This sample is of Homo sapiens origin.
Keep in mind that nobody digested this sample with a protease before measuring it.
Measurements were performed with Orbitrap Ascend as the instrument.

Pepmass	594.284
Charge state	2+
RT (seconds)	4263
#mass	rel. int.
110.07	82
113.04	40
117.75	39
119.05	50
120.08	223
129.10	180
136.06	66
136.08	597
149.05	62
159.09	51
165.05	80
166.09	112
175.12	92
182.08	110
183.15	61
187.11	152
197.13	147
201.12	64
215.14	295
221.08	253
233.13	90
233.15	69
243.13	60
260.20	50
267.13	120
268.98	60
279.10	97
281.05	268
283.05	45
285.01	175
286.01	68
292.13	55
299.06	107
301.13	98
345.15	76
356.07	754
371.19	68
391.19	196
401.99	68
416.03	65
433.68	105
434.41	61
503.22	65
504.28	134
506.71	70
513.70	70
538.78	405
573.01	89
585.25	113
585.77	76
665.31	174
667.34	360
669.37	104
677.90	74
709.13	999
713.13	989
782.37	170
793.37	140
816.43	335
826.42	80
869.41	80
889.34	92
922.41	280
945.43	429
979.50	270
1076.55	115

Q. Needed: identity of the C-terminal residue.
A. That is arginine (R).

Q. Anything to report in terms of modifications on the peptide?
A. No modification to report.

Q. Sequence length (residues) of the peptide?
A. Its length is 9 residues.

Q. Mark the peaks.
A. 175.12 (y(1)+ +R), 391.19 (y(3)+ +SE), 504.28 (y(4)+ +I), 667.34 (y(5)+ +Y), 782.37 (y(6)+ +D), 945.43 (y(7)+ +Y), 243.13 (b(2)+ +EL), 215.14 (a(2)+), 585.77 (prec-NH3++), 136.08 (immonium Y)

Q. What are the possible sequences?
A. ELYDYISER (99%)

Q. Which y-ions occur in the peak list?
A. y1, y3, y4, y5, y6 and y7.

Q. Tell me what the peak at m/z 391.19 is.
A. m/z 391.19, ion y(3)+, the last 3 residues (SER), charge 1+.

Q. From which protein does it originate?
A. NUAK family SNF1-like kinase 1 (NUAK1, O60285), residues 139 to 147.